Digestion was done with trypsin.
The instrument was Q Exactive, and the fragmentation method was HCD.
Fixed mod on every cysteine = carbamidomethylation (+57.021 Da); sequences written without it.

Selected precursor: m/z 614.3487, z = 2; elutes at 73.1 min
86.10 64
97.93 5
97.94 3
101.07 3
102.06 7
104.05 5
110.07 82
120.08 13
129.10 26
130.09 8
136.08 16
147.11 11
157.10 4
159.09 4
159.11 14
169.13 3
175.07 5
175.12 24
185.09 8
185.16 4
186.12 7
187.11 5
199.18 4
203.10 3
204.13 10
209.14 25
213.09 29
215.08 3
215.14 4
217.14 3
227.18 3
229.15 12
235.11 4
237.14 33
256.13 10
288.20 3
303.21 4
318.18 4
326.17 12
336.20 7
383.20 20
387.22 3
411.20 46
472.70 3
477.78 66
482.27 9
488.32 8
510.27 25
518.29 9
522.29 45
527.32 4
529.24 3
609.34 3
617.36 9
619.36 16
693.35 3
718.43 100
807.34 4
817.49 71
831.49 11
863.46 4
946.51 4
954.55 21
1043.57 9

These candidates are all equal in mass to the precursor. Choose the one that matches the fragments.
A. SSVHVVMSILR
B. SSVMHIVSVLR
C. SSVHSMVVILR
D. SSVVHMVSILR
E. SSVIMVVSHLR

SSVHVVMSILR, option A. Count of matched b and y ions: 13 for A, 6 for B, 8 for C, 9 for D and 7 for E.

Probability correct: 99%
Fragment matches: 718.43 -> y6; 110.07 -> immonium H; 817.49 -> y7; 477.78 -> y8++; 86.10 -> immonium L/I; 411.20 -> b4; 237.14 -> internal VH; 510.27 -> b5; 209.14 -> internal VH-CO; 175.12 -> y1; 954.55 -> y8; 383.20 -> a4; 619.36 -> y5; 256.13 -> b3-H2O; 518.29 -> b10-H2O++; 482.27 -> a5; 488.32 -> y4; 336.20 -> internal VHV; 104.05 -> immonium M; 175.07 -> b2; 527.32 -> y9++; 199.18 -> internal IL-CO; 227.18 -> internal IL; 288.20 -> y2; 609.34 -> b6
Looks chimeric with: VSPDLTVTVNGK [z=2] - 147.11 -> y1; 187.11 -> b2; 204.13 -> y2; 318.18 -> y3; 617.36 -> y6; 831.49 -> y8; 1043.57 -> y10